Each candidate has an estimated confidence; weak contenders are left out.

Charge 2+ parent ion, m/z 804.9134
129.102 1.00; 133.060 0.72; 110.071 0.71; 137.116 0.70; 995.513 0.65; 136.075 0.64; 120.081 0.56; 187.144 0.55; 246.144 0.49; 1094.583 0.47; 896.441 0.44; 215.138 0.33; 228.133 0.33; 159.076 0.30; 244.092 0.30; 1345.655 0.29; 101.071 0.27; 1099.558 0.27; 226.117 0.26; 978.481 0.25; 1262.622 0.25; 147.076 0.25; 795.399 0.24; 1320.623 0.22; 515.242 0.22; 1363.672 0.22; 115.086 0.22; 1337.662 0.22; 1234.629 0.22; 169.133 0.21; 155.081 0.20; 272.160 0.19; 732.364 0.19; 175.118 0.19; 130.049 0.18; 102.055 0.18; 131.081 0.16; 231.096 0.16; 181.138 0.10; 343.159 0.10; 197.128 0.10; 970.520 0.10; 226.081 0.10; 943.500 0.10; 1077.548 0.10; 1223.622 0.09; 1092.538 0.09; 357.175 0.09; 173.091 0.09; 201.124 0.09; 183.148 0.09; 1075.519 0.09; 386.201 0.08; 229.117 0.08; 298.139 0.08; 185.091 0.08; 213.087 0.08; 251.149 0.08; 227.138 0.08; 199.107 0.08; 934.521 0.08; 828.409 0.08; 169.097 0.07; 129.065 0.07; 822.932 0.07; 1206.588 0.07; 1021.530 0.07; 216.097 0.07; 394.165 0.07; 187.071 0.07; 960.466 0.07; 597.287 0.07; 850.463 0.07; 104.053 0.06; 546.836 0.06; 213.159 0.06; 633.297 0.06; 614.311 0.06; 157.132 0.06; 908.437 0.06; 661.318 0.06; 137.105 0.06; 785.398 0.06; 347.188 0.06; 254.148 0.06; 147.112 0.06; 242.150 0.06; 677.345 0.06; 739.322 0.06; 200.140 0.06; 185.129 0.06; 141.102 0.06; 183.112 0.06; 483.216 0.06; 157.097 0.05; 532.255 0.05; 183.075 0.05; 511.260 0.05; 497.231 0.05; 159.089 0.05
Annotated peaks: y1 = 133.060; y2 = 246.144; y3 = 347.188; y6 = 795.399; y7 = 896.441; y8 = 995.513; y9 = 1094.583; y10 = 1223.622; y11 = 1337.662; b2 = 159.076; b3 = 272.160; b4 = 386.201; b5 = 515.242; b6 = 614.311; b9 = 970.520; b10 = 1099.558; b11 = 1262.622; b12 = 1363.672; y2-H2O = 228.133; y2-NH3 = 229.117; y8-NH3 = 978.481; y9-NH3 = 1077.548; y10-NH3 = 1206.588; y11-NH3 = 1320.623; b3-H2O = 254.148; b5-H2O = 497.231; b6-NH3 = 597.287; b12-H2O = 1345.655; a2 = 131.081; a11 = 1234.629; internal-NEV = 343.159; internal-INE = 357.175; immonium E = 102.055; immonium Y = 136.075
Proposed sequence: SAINEVVTREYTIN [99%]
Mods: none | Molecular formula: C69H113N19O25 | Intensity explained: 45% | Bonds covered: 12 of 13 | Order not shown by the fragments: S1-A2

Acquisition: Sample: Homo sapiens. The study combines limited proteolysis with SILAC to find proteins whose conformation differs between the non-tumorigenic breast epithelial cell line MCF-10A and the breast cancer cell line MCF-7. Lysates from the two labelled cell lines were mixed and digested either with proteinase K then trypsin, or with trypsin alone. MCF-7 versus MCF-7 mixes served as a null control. Conditions of this sample: material: cell lysate; method: SILAC, Q Exactive; silac pair: MCF-10A vs MCF-7. Which fragmentation method? HCD.